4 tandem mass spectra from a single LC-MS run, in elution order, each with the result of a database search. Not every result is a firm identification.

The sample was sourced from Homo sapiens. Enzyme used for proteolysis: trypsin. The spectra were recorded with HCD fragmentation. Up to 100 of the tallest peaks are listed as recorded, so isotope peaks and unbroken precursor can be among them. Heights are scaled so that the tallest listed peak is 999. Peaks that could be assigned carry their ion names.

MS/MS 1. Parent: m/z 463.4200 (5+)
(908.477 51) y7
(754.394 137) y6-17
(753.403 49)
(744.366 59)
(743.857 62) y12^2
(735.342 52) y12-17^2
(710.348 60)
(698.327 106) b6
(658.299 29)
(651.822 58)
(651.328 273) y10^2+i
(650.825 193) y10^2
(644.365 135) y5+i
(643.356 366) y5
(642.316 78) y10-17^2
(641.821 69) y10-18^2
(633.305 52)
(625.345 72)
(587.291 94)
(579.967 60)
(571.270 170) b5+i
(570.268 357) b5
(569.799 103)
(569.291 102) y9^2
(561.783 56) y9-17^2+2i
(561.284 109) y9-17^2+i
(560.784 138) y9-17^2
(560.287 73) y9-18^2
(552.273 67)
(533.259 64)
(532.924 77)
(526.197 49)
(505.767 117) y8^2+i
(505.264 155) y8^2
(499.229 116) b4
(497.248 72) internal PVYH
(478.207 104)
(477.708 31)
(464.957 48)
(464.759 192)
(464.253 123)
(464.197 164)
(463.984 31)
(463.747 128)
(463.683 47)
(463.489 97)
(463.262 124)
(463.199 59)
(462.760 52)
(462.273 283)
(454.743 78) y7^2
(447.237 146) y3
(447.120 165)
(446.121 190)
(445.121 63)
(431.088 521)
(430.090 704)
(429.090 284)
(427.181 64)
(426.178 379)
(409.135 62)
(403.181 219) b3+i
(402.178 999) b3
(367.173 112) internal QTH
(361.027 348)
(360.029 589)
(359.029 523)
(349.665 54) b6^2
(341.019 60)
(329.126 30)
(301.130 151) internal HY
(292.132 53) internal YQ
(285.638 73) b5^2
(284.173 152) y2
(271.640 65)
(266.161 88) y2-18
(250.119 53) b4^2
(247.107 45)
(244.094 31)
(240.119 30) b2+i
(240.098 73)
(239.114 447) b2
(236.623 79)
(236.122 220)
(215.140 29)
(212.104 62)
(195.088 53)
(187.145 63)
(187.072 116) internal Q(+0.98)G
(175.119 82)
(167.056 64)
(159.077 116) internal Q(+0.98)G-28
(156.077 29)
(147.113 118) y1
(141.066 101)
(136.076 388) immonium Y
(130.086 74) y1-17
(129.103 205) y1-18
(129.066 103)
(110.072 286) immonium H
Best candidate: THYPAQQ(+0.98)GEYQTHQPVYHK
Posterior probability: 75%
Alternatives: THYPAQQGEYQTHQPVYHK at M+1 (confidence 20%)
The extra dalton could be deamidation or an isotope peak.
Source protein: BAG family molecular chaperone regulator 3 (BAG3, O95817)

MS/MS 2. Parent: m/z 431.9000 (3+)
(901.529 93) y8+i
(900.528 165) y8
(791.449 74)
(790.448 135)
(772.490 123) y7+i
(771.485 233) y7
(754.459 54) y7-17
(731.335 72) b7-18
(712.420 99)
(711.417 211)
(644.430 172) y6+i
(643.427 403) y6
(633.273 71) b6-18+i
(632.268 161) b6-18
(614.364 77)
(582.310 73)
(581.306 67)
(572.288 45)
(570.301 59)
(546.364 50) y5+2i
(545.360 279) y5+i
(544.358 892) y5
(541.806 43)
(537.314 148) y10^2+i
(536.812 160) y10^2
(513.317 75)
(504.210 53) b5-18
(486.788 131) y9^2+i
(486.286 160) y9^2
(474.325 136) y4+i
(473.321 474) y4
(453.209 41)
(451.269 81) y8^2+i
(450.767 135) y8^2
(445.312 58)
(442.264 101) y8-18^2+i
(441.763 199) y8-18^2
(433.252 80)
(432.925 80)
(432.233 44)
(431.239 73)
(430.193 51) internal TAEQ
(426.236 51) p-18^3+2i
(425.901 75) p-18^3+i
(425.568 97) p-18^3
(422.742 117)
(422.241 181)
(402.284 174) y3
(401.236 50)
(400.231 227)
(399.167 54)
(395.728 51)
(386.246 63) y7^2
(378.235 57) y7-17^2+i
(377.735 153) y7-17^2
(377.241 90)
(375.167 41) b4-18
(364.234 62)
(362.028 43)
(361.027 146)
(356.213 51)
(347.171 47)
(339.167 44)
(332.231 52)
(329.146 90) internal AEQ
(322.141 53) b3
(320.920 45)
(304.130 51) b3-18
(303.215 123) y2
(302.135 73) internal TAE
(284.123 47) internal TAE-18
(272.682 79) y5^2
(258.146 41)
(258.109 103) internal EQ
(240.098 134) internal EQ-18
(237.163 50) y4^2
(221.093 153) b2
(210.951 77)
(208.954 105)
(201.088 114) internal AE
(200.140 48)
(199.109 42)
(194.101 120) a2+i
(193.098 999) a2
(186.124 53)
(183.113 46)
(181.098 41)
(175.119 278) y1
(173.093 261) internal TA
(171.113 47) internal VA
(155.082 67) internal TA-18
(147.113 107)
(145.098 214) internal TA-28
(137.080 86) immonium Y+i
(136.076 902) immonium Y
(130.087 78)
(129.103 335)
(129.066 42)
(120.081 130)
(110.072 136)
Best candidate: GYTAEQVAAVKR at M+1
Posterior probability: 90%
Molecular formula: C56H93N17O18 | Theoretical neutral mass: 1291.6884 Da | Source protein: DnaJ homolog subfamily B member 12 (DNAJB12, Q9NXW2)

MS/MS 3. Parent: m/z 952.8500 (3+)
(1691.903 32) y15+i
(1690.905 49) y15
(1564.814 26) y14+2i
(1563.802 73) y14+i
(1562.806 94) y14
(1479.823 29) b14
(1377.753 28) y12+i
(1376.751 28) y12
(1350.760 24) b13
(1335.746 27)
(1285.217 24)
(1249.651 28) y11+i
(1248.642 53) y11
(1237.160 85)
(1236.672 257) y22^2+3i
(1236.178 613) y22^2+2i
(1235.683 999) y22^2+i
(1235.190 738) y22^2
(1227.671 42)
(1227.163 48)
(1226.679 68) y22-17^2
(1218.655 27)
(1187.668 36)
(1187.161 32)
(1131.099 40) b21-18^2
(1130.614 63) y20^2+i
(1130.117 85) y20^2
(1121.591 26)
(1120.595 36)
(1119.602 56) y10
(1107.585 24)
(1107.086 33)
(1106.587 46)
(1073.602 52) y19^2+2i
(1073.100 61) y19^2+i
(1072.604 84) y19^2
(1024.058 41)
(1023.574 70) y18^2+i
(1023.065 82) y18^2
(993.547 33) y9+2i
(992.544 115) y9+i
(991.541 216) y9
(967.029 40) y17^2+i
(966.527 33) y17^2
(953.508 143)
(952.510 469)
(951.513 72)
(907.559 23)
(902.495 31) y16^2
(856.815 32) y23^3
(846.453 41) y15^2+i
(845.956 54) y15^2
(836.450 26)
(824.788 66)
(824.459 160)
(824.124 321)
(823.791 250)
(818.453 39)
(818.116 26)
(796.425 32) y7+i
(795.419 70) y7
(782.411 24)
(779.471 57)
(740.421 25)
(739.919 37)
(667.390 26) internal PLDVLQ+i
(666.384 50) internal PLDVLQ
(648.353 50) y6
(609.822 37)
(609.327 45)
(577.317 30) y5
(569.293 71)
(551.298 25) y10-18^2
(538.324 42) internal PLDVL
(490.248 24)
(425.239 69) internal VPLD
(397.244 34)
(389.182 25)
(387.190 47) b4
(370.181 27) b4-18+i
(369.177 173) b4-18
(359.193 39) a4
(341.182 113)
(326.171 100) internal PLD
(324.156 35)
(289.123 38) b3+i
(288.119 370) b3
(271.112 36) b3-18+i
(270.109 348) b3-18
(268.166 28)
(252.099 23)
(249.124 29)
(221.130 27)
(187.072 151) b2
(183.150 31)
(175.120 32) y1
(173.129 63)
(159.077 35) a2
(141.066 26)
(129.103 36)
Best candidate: GETVPLDVLQIKGEKEQPVFAMTGLR at M+1
Posterior probability: 90%
Molecular formula: C127H211N33O39S | Theoretical neutral mass: 2854.5263 Da | Source protein: Acylglycerol kinase, mitochondrial (AGK, Q53H12)

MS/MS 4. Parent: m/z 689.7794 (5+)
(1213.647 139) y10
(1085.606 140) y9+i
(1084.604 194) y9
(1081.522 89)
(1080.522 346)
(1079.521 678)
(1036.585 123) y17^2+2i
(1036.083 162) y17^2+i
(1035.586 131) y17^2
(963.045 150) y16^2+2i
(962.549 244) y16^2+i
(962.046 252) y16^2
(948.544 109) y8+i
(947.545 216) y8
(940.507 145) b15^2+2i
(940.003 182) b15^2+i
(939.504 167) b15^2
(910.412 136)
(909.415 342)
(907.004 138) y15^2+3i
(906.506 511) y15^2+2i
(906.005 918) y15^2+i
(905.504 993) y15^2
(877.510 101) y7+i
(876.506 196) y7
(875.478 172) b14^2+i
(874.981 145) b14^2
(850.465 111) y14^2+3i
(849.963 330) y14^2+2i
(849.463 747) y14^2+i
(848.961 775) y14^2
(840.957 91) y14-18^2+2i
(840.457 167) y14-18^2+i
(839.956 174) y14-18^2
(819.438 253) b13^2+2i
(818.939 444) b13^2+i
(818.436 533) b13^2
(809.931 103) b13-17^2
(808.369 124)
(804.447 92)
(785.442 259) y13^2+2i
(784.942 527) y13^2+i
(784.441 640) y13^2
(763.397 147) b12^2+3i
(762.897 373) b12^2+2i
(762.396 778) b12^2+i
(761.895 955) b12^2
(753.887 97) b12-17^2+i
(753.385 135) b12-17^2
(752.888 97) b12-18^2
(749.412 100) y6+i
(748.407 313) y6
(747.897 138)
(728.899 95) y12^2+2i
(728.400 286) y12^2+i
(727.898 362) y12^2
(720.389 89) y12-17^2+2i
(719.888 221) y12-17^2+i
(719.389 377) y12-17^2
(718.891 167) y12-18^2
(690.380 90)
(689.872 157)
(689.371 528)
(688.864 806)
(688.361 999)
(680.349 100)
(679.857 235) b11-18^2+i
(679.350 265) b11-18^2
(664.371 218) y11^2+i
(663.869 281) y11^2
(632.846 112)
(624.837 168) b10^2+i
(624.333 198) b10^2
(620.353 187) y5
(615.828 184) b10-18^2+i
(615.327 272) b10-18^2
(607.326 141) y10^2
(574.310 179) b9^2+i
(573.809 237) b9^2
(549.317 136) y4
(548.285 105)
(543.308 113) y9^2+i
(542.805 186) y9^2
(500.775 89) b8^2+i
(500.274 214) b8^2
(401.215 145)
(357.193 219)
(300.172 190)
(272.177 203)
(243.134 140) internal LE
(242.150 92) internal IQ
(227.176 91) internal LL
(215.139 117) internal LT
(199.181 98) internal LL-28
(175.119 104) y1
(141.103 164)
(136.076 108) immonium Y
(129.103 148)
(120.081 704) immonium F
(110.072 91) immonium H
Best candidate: KRHLTYAEFTQFLLEIQLEHAKQAFVQR
Posterior probability: 99%
Molecular formula: C159H246N44O42 | Theoretical neutral mass: 3443.8466 Da | Source protein: Electrogenic aspartate/glutamate antiporter SLC25A13, mitochondrial (SLC25A13, Q9UJS0)